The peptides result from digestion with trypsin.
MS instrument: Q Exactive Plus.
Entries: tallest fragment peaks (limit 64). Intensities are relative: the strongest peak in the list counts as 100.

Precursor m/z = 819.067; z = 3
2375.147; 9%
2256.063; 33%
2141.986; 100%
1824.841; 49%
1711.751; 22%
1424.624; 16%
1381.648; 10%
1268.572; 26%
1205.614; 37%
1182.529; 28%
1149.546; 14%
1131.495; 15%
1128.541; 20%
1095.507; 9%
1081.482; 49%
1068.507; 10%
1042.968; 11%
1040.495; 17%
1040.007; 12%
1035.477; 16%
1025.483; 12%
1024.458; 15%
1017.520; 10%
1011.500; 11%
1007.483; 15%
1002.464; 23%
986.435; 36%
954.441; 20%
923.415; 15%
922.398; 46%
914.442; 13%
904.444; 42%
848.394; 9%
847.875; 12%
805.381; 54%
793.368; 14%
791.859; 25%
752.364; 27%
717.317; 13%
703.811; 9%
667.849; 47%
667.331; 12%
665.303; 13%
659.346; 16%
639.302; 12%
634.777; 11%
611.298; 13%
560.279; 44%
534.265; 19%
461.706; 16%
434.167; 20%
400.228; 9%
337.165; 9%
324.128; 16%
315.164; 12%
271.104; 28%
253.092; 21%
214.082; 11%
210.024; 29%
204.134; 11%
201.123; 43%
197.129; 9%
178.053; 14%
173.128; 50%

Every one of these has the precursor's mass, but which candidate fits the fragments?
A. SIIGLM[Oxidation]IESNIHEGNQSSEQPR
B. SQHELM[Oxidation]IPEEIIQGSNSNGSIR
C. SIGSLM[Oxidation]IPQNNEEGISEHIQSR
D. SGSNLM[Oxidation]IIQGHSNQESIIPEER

A; SIIGLM[Oxidation]IESNIHEGNQSSEQPR. Per candidate, the matched b and y ions number 13 for A, 2 for B, 1 for C and 1 for D.

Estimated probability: 99%
Labelled peaks: y19 (2141.986); a2 (173.128); y16 (1824.841); b2 (201.123); y17^2+ (986.435); y11 (1268.572); y14^2+ (791.859); y9 (1002.464); y15 (1711.751); y17-CH4SO^2+ (954.441); int HEG (324.128); y10 (1131.495); y15-NH3^2+ (847.875); int SNI (315.164); y11^2+ (634.777); y18^2+ (1042.968); y12 (1381.648); y3 (400.228)